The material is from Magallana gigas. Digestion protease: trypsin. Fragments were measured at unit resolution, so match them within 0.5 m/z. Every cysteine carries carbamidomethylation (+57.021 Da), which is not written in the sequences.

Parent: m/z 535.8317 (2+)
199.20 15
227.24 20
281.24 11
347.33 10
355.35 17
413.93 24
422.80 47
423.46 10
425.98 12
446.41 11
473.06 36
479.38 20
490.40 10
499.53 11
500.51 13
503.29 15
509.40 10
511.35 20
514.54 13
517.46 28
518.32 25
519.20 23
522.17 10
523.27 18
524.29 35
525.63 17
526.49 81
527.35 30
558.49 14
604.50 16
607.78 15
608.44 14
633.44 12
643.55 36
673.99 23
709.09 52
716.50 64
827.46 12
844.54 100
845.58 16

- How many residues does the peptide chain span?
  It has 10 residues.

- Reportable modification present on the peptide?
  No reportable modification.

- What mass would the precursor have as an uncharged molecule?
  Multiplying (m/z − 1.00728) by 2 gives a neutral mass of 1069.649 Da.

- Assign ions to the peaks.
  y3 +VTK = 347.33; y4 +V = 446.41; y7 +GNV = 716.50; y8 +Q = 844.54; y8^2 = 422.80; y9^2 +L = 479.38; b2 +IL = 227.24; b3 +Q = 355.35; b5-NH3 = 509.40; b6-NH3 = 608.44; a2 = 199.20; y8 iso1 = 845.58

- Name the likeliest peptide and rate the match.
  ILQGNVVVTK (high, 99%)

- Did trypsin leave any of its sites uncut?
  Missed cleavages: none.

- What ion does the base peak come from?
  The peak at m/z 844.54 belongs to y8, i.e. the last 8 residues (QGNVVVTK), charge 1+.